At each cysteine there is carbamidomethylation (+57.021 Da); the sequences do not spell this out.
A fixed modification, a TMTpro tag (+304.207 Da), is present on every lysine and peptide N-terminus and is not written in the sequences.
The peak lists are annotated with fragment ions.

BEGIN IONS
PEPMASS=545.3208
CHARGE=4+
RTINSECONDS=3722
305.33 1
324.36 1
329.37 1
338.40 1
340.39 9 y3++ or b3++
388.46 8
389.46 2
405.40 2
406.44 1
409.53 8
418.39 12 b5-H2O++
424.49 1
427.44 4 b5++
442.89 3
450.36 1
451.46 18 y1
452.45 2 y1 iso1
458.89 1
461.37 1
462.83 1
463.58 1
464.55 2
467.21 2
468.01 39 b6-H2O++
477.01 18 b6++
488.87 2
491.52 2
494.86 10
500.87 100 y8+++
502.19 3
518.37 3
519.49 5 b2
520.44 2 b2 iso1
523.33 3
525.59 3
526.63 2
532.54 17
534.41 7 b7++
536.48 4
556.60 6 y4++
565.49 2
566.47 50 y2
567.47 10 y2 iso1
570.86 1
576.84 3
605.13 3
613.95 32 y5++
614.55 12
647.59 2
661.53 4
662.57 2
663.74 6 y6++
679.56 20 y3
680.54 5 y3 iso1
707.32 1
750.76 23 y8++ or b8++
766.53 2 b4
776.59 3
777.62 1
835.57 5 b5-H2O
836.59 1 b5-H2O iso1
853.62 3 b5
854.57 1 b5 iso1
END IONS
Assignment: TICSSVDKLDK
Estimated confidence: very high, 99%
Monoisotopic mass: 2177.2547 Da
Precursor mass error: -0.3 ppm
Cleavages seen: 9 of 10
From protein: Histidine--tRNA ligase, cytoplasmic (HARS1, P12081)
Location: 233-243
Neutral mass: 2177.254 Da

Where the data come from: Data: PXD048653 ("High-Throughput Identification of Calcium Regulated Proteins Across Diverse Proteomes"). The biological source of the sample is Homo sapiens. Sample conditions: strain: HEK293T; material: cell lysate, soluble fraction after heating; treatment: thermal gradient 42-62 °C (PISA). Cleaved with trypsin. Instrument = Orbitrap Eclipse; fragmentation = CID. Expect fragment mass errors of up to 0.5 m/z.